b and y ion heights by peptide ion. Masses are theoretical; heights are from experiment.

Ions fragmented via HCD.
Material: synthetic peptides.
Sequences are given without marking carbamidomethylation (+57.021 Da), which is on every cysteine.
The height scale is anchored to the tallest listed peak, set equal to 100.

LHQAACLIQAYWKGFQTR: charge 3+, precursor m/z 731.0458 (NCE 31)
m/z=175.119 | relInt=9 | ann=y1
m/z=251.150 | relInt=100 | ann=b2
m/z=276.167 | relInt=3 | ann=y2
m/z=341.160 | relInt=2 | ann=b6++
m/z=368.709 | relInt=4 | ann=y6++
m/z=379.209 | relInt=28 | ann=b3
m/z=397.703 | relInt=7 | ann=b7++
m/z=404.225 | relInt=5 | ann=y3
m/z=450.246 | relInt=4 | ann=b4
m/z=454.245 | relInt=4 | ann=b8++
m/z=461.748 | relInt=4 | ann=y7++
m/z=518.274 | relInt=4 | ann=b9++
m/z=521.283 | relInt=5 | ann=b5
m/z=543.280 | relInt=5 | ann=y8++
m/z=551.294 | relInt=5 | ann=y4
m/z=553.792 | relInt=3 | ann=b10++
m/z=578.799 | relInt=3 | ann=y9++
m/z=608.315 | relInt=50 | ann=y5
m/z=635.324 | relInt=1 | ann=b11++
m/z=642.828 | relInt=5 | ann=y10++
m/z=681.314 | relInt=14 | ann=b6
m/z=699.370 | relInt=7 | ann=y11++
m/z=728.364 | relInt=3 | ann=b12++
m/z=736.410 | relInt=28 | ann=y6
m/z=755.912 | relInt=5 | ann=y12++
m/z=794.398 | relInt=19 | ann=b7
m/z=835.927 | relInt=8 | ann=y13++
m/z=871.446 | relInt=14 | ann=y14++
m/z=906.964 | relInt=26 | ann=y15++
m/z=907.482 | relInt=36 | ann=b8
m/z=922.489 | relInt=31 | ann=y7
m/z=970.994 | relInt=36 | ann=y16++
m/z=1035.540 | relInt=3 | ann=b9
m/z=1085.553 | relInt=24 | ann=y8
m/z=1106.578 | relInt=5 | ann=b10
m/z=1156.590 | relInt=21 | ann=y9
m/z=1269.641 | relInt=3 | ann=b11
m/z=1284.648 | relInt=21 | ann=y10
m/z=1397.732 | relInt=6 | ann=y11
m/z=1510.817 | relInt=1 | ann=y12

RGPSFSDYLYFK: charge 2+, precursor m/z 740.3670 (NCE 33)
m/z=147.113 | relInt=54 | ann=y1
m/z=214.130 | relInt=2 | ann=b2
m/z=294.181 | relInt=89 | ann=y2
m/z=374.175 | relInt=2 | ann=b7++
m/z=398.215 | relInt=2 | ann=b4
m/z=455.706 | relInt=8 | ann=b8++
m/z=457.245 | relInt=38 | ann=y3
m/z=512.248 | relInt=9 | ann=b9++
m/z=545.283 | relInt=3 | ann=b5
m/z=570.329 | relInt=6 | ann=y4
m/z=593.780 | relInt=3 | ann=b10++
m/z=632.315 | relInt=3 | ann=b6
m/z=733.392 | relInt=17 | ann=y5
m/z=747.342 | relInt=89 | ann=b7
m/z=910.405 | relInt=72 | ann=b8
m/z=1023.489 | relInt=100 | ann=b9
m/z=1186.553 | relInt=85 | ann=b10
m/z=1323.626 | relInt=3 | ann=y11
m/z=1333.621 | relInt=22 | ann=b11

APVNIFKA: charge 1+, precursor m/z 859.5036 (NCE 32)
m/z=169.097 | relInt=16 | ann=b2
m/z=218.150 | relInt=17 | ann=y2
m/z=268.166 | relInt=17 | ann=b3
m/z=382.208 | relInt=100 | ann=b4
m/z=495.293 | relInt=66 | ann=b5
m/z=592.345 | relInt=17 | ann=y5
m/z=642.361 | relInt=19 | ann=b6
m/z=691.414 | relInt=2 | ann=y6
m/z=770.456 | relInt=9 | ann=b7
m/z=788.466 | relInt=10 | ann=y7